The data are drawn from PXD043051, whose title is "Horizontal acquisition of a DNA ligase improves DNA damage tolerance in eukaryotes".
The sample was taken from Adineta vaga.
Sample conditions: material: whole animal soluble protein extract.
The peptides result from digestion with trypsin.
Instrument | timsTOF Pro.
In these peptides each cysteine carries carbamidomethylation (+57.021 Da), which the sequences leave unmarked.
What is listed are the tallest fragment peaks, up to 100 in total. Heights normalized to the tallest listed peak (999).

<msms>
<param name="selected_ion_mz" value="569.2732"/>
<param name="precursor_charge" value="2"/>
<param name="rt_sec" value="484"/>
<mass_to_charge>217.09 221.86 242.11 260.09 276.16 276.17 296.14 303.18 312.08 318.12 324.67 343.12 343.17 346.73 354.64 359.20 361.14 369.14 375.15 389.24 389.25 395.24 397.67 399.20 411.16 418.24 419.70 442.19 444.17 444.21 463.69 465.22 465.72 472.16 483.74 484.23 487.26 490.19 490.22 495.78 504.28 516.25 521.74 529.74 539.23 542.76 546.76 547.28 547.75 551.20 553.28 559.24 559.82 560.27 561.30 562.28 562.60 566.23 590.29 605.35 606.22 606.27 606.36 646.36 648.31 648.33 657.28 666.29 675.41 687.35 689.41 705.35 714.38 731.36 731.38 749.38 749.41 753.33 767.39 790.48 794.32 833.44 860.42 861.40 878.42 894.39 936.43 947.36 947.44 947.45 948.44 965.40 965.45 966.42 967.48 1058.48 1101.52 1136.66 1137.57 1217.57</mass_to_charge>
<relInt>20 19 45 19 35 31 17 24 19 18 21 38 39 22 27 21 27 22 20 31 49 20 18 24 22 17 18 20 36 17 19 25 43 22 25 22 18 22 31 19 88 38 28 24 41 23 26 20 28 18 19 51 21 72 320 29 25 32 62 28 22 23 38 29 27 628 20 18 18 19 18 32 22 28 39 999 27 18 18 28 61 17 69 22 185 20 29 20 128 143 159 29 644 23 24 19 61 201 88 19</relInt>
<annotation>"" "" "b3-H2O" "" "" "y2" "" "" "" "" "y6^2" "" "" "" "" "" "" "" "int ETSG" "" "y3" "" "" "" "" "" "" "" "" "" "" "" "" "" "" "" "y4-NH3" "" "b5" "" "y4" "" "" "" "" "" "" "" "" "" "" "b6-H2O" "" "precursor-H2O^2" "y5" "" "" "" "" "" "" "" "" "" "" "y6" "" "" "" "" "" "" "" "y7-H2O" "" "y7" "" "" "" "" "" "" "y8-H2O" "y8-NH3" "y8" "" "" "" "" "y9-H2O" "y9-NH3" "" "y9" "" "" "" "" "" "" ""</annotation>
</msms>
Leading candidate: ATSETSGDITR
How sure: 99%
Could also be: none close
Molecular formula: C44H76N14O21; Mass error: +0.8 ppm; Cleavages seen: 8 of 10; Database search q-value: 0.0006